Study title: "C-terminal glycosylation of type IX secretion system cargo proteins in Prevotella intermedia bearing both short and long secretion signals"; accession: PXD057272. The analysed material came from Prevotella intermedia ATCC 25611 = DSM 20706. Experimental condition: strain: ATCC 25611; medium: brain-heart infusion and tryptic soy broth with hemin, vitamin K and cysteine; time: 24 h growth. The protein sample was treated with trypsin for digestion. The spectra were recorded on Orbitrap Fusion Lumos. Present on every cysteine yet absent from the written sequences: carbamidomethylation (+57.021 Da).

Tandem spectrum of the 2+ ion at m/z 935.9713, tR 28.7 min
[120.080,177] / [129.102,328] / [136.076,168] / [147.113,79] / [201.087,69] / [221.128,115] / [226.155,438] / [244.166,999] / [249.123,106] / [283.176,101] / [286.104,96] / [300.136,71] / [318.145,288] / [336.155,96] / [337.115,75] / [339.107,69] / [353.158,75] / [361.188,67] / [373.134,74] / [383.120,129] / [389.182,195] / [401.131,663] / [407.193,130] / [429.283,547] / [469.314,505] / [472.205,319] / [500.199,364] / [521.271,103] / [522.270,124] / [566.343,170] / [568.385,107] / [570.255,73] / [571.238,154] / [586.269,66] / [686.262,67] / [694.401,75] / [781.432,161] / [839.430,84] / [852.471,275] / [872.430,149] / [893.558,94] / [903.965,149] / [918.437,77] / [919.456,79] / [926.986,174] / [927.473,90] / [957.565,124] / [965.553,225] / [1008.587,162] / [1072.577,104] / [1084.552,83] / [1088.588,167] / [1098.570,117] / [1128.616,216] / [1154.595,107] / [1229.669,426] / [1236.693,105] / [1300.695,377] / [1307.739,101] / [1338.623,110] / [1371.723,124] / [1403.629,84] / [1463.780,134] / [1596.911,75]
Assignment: [Gln->pyro-Glu]-QSSDVADIDM[Oxidation]NKVPKPK - 90%
Modified residues: cyclisation to pyroglutamate on the N-terminus and oxidation on M10 | Theoretical neutral mass: 1869.9142 Da | Error: +7.4 ppm | Protein match: ATP-dependent Clp protease ATP-binding subunit ClpX (clpX, A0A0H5B2X5) | Position in protein: 48-64 | Species: Prevotella intermedia | Neutral mass: 1869.928 Da | Order taken from the database: Q1-S3, M10-K12, P14-K15
Ion assignments: 244.166 is y2, 401.131 is b4, 469.314 is y4, 226.155 is y2-H2O, 1300.695 is y11, 500.199 is b5, 129.102 is y1-H2O, 472.205 is a5, 1008.587 is y9-CH4SO, 571.238 is b6, 903.965 is parent-CH4SO²⁺, 383.120 is b4-H2O, 957.565 is y8, 1371.723 is y12, 1338.623 is b13-CH4SO, 568.385 is y5, 1236.693 is y11-CH4SO, 1072.577 is y9, 1307.739 is y12-CH4SO, 286.104 is b3, 893.558 is y8-CH4SO, 147.113 is y1, 373.134 is a4, 686.262 is b7
Probable second peptide in the scan: FTSAYATYIASQHPGKK [z=2] - 249.123 is b2, 336.155 is b3, 407.193 is b4, 429.283 is y4, 566.343 is y5, 570.255 is b5, 694.401 is y6, 781.432 is y7, 852.471 is y8, 965.553 is y9, 1128.616 is y10, 1229.669 is y11